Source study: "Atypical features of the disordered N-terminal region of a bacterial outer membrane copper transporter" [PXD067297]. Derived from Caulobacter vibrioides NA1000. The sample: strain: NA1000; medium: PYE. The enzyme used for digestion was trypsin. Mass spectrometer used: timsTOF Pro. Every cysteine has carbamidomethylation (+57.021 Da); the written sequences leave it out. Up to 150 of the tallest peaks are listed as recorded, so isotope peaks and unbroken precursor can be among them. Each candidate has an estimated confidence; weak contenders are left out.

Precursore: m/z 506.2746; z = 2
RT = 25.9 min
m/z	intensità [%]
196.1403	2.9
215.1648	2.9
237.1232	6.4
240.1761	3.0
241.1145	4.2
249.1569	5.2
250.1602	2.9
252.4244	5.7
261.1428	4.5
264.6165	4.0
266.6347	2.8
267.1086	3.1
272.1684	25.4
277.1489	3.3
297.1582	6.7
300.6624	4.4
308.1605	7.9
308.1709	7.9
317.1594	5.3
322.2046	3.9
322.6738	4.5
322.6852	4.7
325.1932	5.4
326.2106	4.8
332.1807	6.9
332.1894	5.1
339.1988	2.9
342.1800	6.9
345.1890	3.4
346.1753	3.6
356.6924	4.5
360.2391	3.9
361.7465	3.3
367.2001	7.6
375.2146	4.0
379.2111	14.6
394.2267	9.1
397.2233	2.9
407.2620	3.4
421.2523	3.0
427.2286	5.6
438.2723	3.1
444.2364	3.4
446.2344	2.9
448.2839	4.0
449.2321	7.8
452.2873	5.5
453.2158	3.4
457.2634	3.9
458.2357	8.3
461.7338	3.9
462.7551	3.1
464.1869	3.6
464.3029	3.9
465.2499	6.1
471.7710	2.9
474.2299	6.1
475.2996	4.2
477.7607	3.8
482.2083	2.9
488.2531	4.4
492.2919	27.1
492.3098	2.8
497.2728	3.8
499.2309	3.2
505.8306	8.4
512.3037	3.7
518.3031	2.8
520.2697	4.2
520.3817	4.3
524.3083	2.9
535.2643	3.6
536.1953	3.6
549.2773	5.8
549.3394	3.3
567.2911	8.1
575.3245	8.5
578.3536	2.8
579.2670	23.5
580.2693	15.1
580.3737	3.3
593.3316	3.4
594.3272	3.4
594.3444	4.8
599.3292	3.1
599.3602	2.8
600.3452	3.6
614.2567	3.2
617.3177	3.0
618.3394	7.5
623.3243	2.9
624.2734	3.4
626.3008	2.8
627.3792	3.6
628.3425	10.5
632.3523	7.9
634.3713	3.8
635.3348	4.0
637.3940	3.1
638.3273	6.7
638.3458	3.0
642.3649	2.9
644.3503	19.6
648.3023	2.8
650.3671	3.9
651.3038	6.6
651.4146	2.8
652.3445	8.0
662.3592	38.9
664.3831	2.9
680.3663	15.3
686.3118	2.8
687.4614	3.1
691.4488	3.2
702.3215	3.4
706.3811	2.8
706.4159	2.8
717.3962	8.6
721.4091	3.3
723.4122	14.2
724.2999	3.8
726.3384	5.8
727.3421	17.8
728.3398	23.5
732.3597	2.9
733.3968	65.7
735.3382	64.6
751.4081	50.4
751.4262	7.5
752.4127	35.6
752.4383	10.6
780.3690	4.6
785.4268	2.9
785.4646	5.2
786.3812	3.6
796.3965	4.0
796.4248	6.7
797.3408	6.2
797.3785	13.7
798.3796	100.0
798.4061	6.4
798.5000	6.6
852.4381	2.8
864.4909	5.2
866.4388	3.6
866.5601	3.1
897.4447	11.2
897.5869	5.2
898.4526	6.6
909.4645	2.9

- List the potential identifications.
  VHAAITSAIE 0.99

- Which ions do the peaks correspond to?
  261.1428 y2, 308.1709 b3, 332.1807 y3, 367.2001 b8-H2O^2, 379.2111 b4, 492.2919 b5, 497.2728 precursor-H2O^2, 575.3245 b6-H2O, 593.3316 b6, 662.3592 b7-H2O, 680.3663 b7, 723.4122 a8, 733.3968 b8-H2O, 751.4081 b8, 752.4127 b8+i, 864.4909 b9